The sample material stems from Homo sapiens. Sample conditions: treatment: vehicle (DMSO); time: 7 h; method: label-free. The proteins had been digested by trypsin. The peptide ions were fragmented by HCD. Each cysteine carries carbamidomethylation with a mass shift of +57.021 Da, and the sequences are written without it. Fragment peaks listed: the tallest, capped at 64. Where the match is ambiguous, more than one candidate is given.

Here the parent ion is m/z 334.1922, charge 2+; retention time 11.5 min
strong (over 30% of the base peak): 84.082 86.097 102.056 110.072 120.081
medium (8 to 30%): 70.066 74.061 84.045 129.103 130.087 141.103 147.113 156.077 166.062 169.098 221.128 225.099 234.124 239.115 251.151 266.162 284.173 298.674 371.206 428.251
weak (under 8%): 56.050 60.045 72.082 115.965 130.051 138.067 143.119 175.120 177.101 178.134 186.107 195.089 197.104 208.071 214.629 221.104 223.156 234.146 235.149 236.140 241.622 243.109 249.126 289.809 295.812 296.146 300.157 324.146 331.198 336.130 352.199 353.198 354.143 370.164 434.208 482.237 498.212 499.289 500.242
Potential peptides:
1) APAPPSK, 0.99
Mods: none | Chemical formula: C30H50N8O9 | Theoretical neutral mass: 666.3701 Da | Precursor error: -0.3 ppm | Explained intensity: 26% | Backbone bonds with an ion: 6 of 6 | Observed mass: 666.370 Da
Labelled peaks: 60.045 imm(S), 70.066 imm(P), 84.082 imm(K-NH3), 129.103 y1-H2O+, 130.087 y1-NH3+, 141.103 a2+, 147.113 y1+, 169.098 b2+, 214.629 y4++, 234.146 y2+, 298.674 y6++, 331.198 y3+, 428.251 y4+, 499.289 y5+